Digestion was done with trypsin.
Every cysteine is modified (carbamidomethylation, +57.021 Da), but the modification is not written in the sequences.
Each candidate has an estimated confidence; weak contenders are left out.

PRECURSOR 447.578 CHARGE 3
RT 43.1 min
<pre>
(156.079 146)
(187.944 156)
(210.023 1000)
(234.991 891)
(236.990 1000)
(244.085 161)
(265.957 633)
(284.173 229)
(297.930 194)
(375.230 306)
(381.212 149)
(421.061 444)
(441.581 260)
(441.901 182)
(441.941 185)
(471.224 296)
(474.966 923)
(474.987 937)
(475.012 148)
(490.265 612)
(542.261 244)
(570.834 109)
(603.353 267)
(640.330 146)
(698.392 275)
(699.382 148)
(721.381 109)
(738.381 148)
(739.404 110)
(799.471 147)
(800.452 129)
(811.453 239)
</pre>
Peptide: NENIAPVIDVTR - 0.90
Elemental formula: C57H97N17O20; Monoisotopic mass: 1339.7096 Da; Share of listed intensity explained: 23%
Annotated peaks: y4 (490.265), y3 (375.230), b4 (471.224), y5 (603.353), precursor-H2O+++ (441.581), b5 (542.261), precursor-NH3+++ (441.901), b7 (738.381), y7 (799.471)